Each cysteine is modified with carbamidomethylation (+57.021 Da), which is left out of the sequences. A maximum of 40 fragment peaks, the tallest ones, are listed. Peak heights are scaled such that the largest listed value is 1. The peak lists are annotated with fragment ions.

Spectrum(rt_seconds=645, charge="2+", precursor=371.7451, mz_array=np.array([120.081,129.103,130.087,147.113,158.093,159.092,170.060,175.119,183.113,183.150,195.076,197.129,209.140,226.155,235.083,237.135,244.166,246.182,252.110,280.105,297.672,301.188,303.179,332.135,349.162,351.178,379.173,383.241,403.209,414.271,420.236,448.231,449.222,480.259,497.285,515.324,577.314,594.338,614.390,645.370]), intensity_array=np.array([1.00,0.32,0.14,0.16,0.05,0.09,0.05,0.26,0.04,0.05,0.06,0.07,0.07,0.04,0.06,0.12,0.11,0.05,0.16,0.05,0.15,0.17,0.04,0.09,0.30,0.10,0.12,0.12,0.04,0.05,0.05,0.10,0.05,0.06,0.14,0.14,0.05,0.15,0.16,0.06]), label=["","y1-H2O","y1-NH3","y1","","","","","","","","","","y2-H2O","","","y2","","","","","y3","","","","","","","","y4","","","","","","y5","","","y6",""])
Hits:
* KVTLGPK | confident, 99%
Bonds covered: 6 of 6
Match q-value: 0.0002
Observed mass: 741.476 Da
Peptide ends: one end was not made by the enzyme
Order not fixed by the main ion series: none

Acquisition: In terms of species, the sample is from Moorella thermoacetica ATCC 39073. Conditions of this sample: strain: ATCC 39073. The protease here was trypsin. Data were collected with HCD fragmentation on Orbitrap Fusion Lumos.